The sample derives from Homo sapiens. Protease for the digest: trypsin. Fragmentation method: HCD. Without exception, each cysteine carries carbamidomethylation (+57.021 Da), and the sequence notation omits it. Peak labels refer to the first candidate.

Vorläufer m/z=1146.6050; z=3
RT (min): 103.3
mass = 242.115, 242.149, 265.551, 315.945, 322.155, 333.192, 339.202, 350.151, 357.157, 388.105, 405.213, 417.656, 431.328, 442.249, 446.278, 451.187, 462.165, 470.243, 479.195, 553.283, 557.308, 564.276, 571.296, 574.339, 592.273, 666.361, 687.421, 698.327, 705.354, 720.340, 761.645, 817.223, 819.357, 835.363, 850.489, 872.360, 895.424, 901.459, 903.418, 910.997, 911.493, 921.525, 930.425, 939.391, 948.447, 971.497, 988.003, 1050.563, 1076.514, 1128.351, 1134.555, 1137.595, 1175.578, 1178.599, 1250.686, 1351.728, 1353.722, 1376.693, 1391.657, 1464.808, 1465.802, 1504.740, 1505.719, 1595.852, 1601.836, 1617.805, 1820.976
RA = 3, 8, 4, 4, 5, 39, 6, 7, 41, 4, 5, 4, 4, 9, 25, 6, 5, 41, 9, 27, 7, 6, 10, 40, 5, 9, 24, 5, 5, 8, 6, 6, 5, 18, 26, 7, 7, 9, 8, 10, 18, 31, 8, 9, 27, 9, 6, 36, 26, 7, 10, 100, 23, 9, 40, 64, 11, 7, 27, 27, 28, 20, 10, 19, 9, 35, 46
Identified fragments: 242.149: int LQ; 322.155: a(2); 333.192: y(2); 339.202: int LPQ; 350.151: b(2); 405.213: int YIQ; 446.278: y(3); 451.187: int SEAY; 470.243: int LPQM; 479.195: b(3); 557.308: y(4)-17; 571.296: int PQMIT; 574.339: y(4); 592.273: b(4); 687.421: y(5); 720.340: b(5); 835.363: b(6); 850.489: y(6); 910.997: y(15)^2; 911.493: y(15)^2 M+1; 921.525: y(7); 930.425: b(7)-18; 948.447: b(7); 1050.563: y(8); 1076.514: b(8); 1137.595: y(9); 1175.578: b(9); 1250.686: y(10); 1351.728: y(11); 1391.657: b(11); 1464.808: y(12); 1465.802: y(12) M+1; 1504.740: b(12); 1595.852: y(13); 1617.805: b(13); 1820.976: y(15)
Top hit: WYELQDLQVTDILPQMITLSEAYIQIWK
Probability correct: 0.90
Modifications: none
Molecular formula: C161H245N35O46S
Mass error: +8.8 ppm
Cleavages seen: 23 of 27
Protein match: Ubiquitin carboxyl-terminal hydrolase 39 (USP39, Q53GS9)
Position in protein: 526-553
Taxon: Homo sapiens